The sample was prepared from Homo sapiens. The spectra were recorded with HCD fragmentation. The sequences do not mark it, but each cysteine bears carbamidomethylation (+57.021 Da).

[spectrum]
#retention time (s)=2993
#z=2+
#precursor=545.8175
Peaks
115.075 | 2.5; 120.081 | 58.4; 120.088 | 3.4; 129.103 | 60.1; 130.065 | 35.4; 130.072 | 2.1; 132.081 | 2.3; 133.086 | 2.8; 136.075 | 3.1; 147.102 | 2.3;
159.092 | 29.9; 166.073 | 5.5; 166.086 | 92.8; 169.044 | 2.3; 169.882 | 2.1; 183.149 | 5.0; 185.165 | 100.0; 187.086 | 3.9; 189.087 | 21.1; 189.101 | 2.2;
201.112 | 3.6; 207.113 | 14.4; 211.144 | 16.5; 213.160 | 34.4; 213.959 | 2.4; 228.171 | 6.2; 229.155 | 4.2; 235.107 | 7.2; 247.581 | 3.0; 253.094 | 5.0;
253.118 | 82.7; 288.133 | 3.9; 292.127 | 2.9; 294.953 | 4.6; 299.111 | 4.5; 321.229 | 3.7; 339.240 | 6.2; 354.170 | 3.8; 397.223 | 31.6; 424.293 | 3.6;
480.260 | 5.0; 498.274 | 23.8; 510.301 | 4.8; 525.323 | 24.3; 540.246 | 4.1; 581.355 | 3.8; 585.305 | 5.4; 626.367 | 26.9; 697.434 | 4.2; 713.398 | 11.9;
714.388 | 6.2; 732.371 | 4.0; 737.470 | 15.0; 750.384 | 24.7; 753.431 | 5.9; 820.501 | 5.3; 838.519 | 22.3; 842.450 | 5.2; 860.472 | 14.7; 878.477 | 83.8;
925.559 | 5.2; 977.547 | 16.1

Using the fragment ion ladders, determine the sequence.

With a charge of 2+, the precursor at m/z 545.8175 amounts to 1089.620 Da as a neutral molecule.

y series, C-terminal end first, starting from the mass of water plus a proton (19.018):
y1 166.086: +147.068 = F
y2 253.118: +87.032 = S
y3 354.170: +101.052 = T
y4 540.246: +186.076 = W
y6 750.384: +210.138 = a gap that could be L/I + P
y7 878.477: +128.093 = K
y8 977.547: +99.070 = V
Remaining mass between the last y ion and MH+: 113.08 = L/I

From the N-terminus, the b series, with one proton (1.007) as its origin:
b2 213.160: +212.153 = a gap that could be L/I + V
b(n) 737.470: +524.310 = a gap of unknown composition
b(n) 838.519: +101.049 = T
b(n) 925.559: +87.040 = S
End of the b ladder to MH+ - H2O: 147.06 = F

These steps get as far as LVK[gap 210.138]WTSF, leaving the gaps open. L is written for L/I.

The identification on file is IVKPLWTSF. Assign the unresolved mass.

210.138 Da is PL, whose residues add up to 210.137.
Whole peptide: calculated 1089.622 Da, measured 1089.620.

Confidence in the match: 0.99
Identified fragments:
y1: 166.09
y2: 253.12
y3: 354.17
y4: 540.25
y6: 750.38
y7: 878.48
y8: 977.55
b2: 213.16
b6: 737.47
b7: 838.52
b8: 925.56
y2-H2O: 235.11
y6-H2O: 732.37
y7-H2O: 860.47
b4-NH3^2+: 211.14
b7-H2O: 820.50
a2: 185.17
internal-TS: 189.09
internal-VK: 228.17
internal-WT: 288.13
internal-KPL: 339.24
internal-PLW: 397.22
internal-PLWT: 498.27
internal-KPLW: 525.32
internal-PLWTS: 585.31
Imm-F: 120.08
Imm-W: 159.09